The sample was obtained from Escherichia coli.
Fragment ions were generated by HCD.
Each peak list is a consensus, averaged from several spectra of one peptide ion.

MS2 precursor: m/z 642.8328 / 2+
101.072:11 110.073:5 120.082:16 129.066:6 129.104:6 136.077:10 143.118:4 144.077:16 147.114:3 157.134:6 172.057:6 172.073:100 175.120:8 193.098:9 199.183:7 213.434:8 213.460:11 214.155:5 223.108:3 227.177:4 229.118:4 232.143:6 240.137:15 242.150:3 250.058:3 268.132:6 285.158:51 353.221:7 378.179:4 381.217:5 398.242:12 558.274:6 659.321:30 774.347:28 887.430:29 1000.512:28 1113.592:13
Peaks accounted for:
* 175.120 = y1
* 232.143 = y2
* 558.274 = y4
* 659.321 = y5
* 774.347 = y6
* 887.430 = y7
* 1000.512 = y8
* 1113.592 = y9
* 172.073 = b1
* 285.158 = b2
* 398.242 = b3
* 378.179 = y3-NH3
* 268.132 = b2-NH3
* 381.217 = b3-NH3
* 144.077 = a1
* 199.183 = IL-CO internal
* 227.177 = IL internal
* 229.118 = LD internal
* 101.072 = immonium Q
* 136.077 = immonium Y
Match: (carb)-QILLDTYYGR
Estimated confidence: 0.99
Modified residues: carbamylation on the N-terminus
Theoretical neutral mass: 1283.6510 Da
Source protein: Bifunctional aldehyde-alcohol dehydrogenase AdhE (adhE, P0A9Q7)
Taxon: Escherichia coli